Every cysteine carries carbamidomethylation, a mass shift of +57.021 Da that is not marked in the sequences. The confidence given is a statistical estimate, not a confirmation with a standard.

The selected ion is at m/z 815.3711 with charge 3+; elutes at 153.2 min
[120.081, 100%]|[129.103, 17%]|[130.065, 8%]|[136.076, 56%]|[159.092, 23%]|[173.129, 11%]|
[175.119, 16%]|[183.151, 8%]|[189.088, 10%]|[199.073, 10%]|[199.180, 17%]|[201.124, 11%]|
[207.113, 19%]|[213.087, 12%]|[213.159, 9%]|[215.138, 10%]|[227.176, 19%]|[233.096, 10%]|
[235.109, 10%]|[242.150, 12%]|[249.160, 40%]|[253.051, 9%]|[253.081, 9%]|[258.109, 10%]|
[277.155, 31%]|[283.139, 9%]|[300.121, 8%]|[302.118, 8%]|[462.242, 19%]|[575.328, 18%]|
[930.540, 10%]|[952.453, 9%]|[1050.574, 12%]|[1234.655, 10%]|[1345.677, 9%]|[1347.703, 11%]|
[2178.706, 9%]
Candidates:
  FSETMMADWANDDKNLLTWR [strong]
Modified residues: none | Theoretical neutral mass: 2443.0937 Da | Intensity explained: 36% | Bonds covered: 6 of 19 | From protein: Ketol-acid reductoisomerase (NADP(+)) (ilvC, B4F1U6) | Position in protein: 312-331 | Precursor neutral mass: 2443.091 Da | Order not shown by the fragments: F1-S2, E3-W9, A10-D13, K14-L16, T18-W19
Peak identities:
120.081 → immonium F
159.092 → immonium W
175.119 → y1
207.113 → a2
235.109 → b2
462.242 → y3
575.328 → y4
930.540 → y7
1345.677 → y11

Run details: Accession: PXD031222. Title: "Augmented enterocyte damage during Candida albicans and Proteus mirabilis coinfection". The study's record names Candida albicans and Proteus mirabilis HI4320. Conditions of this sample: strain: HI4320; medium: KBM cell culture medium; treatment: none (unconditioned medium); time: 5 h. Enzyme: trypsin. Spectra were acquired on Q Exactive HF.